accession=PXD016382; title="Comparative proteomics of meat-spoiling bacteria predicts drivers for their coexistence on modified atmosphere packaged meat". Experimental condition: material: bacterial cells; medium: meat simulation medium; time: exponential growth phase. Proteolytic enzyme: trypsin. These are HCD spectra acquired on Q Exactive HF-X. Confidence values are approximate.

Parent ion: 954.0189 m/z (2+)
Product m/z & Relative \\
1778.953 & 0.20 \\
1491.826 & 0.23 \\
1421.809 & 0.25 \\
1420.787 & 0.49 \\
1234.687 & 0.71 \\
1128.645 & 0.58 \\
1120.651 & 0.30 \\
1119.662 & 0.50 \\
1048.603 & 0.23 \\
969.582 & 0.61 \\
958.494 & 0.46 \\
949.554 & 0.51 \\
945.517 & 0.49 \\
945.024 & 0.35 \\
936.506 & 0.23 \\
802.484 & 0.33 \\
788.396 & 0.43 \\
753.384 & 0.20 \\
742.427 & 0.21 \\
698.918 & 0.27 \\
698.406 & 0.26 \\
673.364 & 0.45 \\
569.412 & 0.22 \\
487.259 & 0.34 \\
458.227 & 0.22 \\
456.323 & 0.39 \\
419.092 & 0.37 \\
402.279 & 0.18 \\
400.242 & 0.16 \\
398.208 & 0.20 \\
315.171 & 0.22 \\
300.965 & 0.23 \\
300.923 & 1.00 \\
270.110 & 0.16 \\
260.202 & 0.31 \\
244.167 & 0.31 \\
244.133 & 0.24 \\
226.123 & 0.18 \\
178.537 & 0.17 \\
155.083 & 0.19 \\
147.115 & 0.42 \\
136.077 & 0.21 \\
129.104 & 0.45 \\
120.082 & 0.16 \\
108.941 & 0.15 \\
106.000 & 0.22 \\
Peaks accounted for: y1 at 147.115, y2 at 260.202, y4 at 402.279, y8 at 802.484, y9 at 949.554, y10 at 1048.603, y11 at 1119.662, y12 at 1234.687, y14 at 1420.787, y15 at 1491.826, y18 at 1778.953, b2 at 244.133, b3 at 315.171, b5 at 487.259, b7 at 673.364, b8 at 788.396, b10 at 958.494, b15^2+ at 753.384, y1-H2O at 129.104, b2-H2O at 226.123, b4-H2O at 398.208, precursor-H2O^2+ at 945.024, precursor-NH3^2+ at 945.517, immonium F at 120.082
Putative peptide: KDATASVDAVFASIEAALK
Posterior probability: 99%
Mods: none
Elemental formula: C84H139N21O29
Error: +9.7 ppm
Cleavages seen: 13 of 18
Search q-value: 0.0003
Source protein: DNA-binding protein HU (KII88_07705, A0AB35G0M5)
Residues: 20-38
Taxon: Leuconostoc gelidum
Observed mass: 1906.023 Da